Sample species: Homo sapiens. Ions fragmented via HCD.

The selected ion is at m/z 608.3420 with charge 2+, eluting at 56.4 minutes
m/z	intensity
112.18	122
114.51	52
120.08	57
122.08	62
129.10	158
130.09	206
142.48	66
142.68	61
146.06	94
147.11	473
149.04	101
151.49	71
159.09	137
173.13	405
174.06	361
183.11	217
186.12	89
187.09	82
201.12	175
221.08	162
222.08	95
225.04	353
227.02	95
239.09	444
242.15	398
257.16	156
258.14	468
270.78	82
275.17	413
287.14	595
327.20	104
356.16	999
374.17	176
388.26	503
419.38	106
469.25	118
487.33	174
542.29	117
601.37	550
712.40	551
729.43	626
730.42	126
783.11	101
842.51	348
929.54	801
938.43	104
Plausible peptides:
1) (ac)-MLSLQNVIQK | very strong
Modifications: acetylation on the N-terminus
Molecular formula: C53H94N14O16S
Calculated mass: 1214.6693 Da
Error: +0.1 ppm
Intensity explained: 77%
Source protein: Armadillo repeat-containing protein 1 (ARMC1, Q9NVT9)
Position in protein: 83-92
Observed mass: 1214.669 Da
Identified fragments:
112.18	122	?
114.51	52	?
120.08	57	?
122.08	62	?
129.10	158	y1-H2O+
130.09	206	y1-NH3+
142.48	66	?
142.68	61	?
146.06	94	a1+
147.11	473	y1+
149.04	101	?
151.49	71	?
159.09	137	?
173.13	405	int(LS-CO)
174.06	361	b1+
183.11	217	int(LS-H2O)
186.12	89	?
187.09	82	?
201.12	175	int(LS)
221.08	162	?
222.08	95	?
225.04	353	?
227.02	95	?
239.09	444	?
242.15	398	int(LQ)
257.16	156	y2-H2O+
258.14	468	y2-NH3+
270.78	82	?
275.17	413	y2+
287.14	595	b2+
327.20	104	int(NVI)
356.16	999	b3-H2O+
374.17	176	b3+
388.26	503	y3+
419.38	106	?
469.25	118	b4-H2O+
487.33	174	y4+
542.29	117	?
601.37	550	y5+
712.40	551	y6-NH3+
729.43	626	y6+
730.42	126	?
783.11	101	?
842.51	348	y7+
929.54	801	y8+
938.43	104	?